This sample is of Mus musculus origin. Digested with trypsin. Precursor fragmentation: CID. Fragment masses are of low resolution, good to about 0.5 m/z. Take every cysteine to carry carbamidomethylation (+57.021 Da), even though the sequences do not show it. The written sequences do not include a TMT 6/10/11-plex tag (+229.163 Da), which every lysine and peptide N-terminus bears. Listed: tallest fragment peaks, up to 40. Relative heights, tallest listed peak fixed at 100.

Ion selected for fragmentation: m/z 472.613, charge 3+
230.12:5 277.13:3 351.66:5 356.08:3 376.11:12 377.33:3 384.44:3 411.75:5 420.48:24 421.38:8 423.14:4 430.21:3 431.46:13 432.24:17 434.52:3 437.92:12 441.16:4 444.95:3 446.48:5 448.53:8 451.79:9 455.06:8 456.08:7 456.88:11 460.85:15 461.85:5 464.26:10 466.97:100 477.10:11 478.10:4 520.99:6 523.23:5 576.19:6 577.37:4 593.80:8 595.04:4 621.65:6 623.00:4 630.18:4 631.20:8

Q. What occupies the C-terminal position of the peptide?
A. Residue: lysine (K).

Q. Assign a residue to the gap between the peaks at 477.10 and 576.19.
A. The spacing of 99.09 matches valine (V), whose residue mass is 99.07.

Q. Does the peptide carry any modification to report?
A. No, there is none to report.

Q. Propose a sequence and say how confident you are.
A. SVHGTEVTK
Reliability: probable

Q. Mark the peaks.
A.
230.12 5 unassigned
277.13 3 unassigned
351.66 5 unassigned
356.08 3 b5^2+
376.11 12 y1
377.33 3 unassigned
384.44 3 unassigned
411.75 5 unassigned
420.48 24 b6^2+
421.38 8 unassigned
423.14 4 unassigned
430.21 3 unassigned
431.46 13 unassigned
432.24 17 y6^2+
434.52 3 unassigned
437.92 12 unassigned
441.16 4 unassigned
444.95 3 unassigned
446.48 5 unassigned
448.53 8 unassigned
451.79 9 unassigned
455.06 8 unassigned
456.08 7 unassigned
456.88 11 unassigned
460.85 15 unassigned
461.85 5 unassigned
464.26 10 unassigned
466.97 100 unassigned
477.10 11 y2
478.10 4 y2 isotope
520.99 6 unassigned
523.23 5 unassigned
576.19 6 y3
577.37 4 unassigned
593.80 8 unassigned
595.04 4 unassigned
621.65 6 unassigned
623.00 4 unassigned
630.18 4 unassigned
631.20 8 unassigned

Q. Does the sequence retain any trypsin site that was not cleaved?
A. The peptide contains none.

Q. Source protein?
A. Zinc finger protein 638 (Znf638, Q61464), residues 586 to 594 (other genes whose proteins hold it: 1).

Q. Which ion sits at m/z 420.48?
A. mz=420.48; ion=b6^2+; description=the first 6 residues (SVHGTE), charge 2+